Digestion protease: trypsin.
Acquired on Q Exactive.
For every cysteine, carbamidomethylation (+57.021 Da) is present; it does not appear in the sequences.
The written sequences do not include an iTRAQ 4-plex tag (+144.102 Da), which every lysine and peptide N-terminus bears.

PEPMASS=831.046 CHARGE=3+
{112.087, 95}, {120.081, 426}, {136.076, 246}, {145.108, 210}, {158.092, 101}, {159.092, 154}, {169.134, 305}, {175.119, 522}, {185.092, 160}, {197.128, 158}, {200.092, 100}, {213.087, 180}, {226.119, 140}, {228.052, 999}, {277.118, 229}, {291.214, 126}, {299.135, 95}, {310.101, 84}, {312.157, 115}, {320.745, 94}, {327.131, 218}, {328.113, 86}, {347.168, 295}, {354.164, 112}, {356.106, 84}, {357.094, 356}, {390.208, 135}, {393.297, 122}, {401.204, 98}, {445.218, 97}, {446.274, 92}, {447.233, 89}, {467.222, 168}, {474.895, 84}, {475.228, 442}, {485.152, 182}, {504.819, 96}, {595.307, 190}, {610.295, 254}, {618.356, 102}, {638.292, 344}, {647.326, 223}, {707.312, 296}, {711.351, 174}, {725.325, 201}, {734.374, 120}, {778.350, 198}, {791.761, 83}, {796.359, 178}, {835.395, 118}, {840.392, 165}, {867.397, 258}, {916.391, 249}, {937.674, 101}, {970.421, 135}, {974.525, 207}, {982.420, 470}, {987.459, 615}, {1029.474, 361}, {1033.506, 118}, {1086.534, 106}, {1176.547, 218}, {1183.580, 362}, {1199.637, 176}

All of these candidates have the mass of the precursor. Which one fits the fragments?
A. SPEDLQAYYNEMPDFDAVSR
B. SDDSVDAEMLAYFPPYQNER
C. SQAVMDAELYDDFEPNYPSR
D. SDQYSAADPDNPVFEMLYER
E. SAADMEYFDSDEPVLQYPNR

Candidate D, SDQYSAADPDNPVFEMLYER. A count of matched b and y ions gives 1 for A, 2 for B, 1 for C, 14 for D and 1 for E.

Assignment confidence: 0.99
Assignments:
112.09 → immonium R-NH3
120.08 → immonium F
136.08 → immonium Y
145.11 → whole tag
158.09 → y(1)-NH3
169.13 → PV-CO internal
175.12 → y(1)
185.09 → DP-CO internal
197.13 → PV internal
213.09 → DP internal
277.12 → FE internal
327.13 → PDN internal
328.11 → DPD internal
347.17 → b(2)
447.23 → a(3)
467.22 → y(3)
475.23 → b(3)
610.30 → a(4)
638.29 → b(4)
707.31 → b(5)-H2O
711.35 → y(5)
725.33 → b(5)
778.35 → b(6)-H2O
796.36 → b(6)
840.39 → y(6)
867.40 → b(7)
982.42 → b(8)
987.46 → y(7)
1086.53 → y(8)
1183.58 → y(9)